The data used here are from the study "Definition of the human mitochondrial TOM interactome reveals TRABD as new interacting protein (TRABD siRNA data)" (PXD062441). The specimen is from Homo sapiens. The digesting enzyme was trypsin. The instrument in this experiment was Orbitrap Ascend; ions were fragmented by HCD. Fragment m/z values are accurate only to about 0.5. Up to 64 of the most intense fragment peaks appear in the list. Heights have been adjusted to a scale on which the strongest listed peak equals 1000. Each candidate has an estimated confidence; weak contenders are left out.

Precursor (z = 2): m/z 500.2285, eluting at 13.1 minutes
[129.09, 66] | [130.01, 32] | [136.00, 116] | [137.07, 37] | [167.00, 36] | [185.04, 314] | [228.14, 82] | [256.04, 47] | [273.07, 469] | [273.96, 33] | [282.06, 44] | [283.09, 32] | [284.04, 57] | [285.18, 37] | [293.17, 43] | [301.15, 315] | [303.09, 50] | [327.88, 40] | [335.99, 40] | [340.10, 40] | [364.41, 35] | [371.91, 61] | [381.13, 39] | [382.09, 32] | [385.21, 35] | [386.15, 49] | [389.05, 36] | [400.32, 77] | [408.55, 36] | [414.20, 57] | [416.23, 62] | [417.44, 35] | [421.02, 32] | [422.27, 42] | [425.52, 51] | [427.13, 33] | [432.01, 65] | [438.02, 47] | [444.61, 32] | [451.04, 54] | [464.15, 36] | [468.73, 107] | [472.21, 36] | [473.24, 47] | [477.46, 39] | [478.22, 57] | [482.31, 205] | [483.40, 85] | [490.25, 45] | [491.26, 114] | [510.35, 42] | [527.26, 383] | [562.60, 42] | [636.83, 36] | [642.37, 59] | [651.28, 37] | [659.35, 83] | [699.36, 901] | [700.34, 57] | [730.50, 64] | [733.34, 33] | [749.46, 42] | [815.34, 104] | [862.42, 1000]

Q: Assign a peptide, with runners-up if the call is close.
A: HYGDQVDR(+10)
Assignment confidence: 0.99
Runners-up: none close

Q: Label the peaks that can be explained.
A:
- 136.00: Y immonium
- 185.04: y1
- 228.14: b4-H2O++
- 273.07: a2
- 301.15: b2
- 340.10: b3-H2O
- 473.24: b4
- 491.26: prec-H2O++
- 510.35: y4-NH3
- 527.26: y4
- 642.37: y5
- 699.36: y6
- 700.34: b6
- 815.34: b7
- 862.42: y7

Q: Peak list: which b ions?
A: b2, b4, b6 and b7.

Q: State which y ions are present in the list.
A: y1, y4, y5, y6 and y7.